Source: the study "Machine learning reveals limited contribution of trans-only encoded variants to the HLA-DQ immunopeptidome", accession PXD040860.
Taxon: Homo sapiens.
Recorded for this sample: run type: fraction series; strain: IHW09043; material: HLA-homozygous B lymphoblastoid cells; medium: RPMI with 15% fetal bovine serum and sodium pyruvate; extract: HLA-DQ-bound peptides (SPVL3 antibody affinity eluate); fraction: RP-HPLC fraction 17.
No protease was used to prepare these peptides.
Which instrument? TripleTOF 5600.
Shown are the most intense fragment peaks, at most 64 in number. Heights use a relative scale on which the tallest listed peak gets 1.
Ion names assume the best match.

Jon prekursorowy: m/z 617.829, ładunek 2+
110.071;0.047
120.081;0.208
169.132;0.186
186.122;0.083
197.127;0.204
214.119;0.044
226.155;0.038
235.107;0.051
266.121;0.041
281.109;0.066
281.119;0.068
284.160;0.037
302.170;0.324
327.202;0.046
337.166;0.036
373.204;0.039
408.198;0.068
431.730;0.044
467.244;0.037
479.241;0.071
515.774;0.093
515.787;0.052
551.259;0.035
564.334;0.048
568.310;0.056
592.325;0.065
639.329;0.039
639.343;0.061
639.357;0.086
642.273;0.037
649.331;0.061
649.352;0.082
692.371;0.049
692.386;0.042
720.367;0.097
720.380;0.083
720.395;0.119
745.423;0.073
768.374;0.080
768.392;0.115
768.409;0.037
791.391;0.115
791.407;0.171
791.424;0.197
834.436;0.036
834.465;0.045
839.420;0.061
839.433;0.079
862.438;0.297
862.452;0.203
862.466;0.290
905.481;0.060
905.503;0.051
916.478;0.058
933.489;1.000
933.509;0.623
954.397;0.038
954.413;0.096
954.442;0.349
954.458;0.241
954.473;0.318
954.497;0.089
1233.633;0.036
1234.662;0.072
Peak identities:
y(3)	302.170
y(4)	373.204
b(2)	214.119
b(3)	327.202
b(5)	592.325
b(6)	649.352
b(7)	720.380
b(8)	791.424
b(9)	862.452
b(9)(2+)	431.730
b(10)	933.489
b(10)(2+)	467.244
b(11)(2+)	515.774
y(3)-18	284.160
y(7)-18	568.310
b(10)-17	916.478
a(2)	186.122
a(7)	692.386
a(9)	834.465
a(10)	905.503
parent	1234.662
int. HGA	266.121
int. HGAA	337.166
immonium H	110.071
Leading candidate: NVLQHGAAAAPVS
Est. probability: 99%
PTMs: none
Explained intensity: 37%
From protein: Interleukin-4 receptor subunit alpha (IL4R, P24394)
Precursor neutral mass: 1233.643 Da
Order taken from the database: N1-V2, Q4-H5, V12-S13